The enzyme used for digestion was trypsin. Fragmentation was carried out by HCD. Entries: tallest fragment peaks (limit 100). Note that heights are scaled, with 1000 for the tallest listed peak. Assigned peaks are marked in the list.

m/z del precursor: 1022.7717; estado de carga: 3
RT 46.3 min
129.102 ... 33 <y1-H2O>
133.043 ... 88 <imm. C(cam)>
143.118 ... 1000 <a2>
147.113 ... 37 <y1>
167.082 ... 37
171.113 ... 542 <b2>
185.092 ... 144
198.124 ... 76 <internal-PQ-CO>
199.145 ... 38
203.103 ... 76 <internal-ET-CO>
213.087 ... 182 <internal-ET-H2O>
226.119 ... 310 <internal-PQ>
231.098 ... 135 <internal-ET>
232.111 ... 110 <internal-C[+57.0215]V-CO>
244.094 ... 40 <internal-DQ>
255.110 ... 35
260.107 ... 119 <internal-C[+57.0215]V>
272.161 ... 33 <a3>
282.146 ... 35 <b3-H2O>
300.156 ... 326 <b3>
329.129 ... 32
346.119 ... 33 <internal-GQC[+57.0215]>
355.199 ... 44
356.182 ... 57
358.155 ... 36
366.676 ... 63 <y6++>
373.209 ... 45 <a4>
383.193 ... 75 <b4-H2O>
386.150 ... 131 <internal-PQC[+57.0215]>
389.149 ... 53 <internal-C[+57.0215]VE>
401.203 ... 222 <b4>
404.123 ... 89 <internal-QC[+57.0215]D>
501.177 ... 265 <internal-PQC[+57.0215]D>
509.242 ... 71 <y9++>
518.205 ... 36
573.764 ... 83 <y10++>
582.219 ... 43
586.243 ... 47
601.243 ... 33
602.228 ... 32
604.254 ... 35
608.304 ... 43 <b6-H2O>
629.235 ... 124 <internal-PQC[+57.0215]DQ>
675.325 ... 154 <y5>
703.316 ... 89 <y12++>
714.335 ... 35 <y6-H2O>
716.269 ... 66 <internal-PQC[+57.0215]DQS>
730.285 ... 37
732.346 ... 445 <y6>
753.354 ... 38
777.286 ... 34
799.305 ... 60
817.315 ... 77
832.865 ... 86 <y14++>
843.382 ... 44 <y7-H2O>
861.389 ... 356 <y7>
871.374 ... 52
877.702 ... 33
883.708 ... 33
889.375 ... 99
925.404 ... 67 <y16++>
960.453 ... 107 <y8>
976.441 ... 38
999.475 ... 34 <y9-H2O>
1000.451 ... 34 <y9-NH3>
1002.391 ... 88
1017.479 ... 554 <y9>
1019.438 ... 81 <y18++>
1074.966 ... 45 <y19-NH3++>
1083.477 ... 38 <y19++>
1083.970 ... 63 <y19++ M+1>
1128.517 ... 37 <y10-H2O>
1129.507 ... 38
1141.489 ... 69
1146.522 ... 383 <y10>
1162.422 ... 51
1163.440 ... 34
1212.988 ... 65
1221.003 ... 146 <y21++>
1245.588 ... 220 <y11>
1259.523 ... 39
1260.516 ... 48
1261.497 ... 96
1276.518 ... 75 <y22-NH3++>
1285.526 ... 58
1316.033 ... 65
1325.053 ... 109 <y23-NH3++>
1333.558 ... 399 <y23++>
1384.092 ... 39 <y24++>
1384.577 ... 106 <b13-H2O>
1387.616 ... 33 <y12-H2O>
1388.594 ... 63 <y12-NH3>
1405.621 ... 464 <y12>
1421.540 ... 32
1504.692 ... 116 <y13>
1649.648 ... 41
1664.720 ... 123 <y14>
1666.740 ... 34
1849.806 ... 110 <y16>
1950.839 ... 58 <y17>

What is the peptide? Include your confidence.
  GIETPQC[+57.0215]DQSTGQC[+57.0215]VC[+57.0215]VEGVEGPRC[+57.0215]DK: 99%

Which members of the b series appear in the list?
b2, b3 and b4.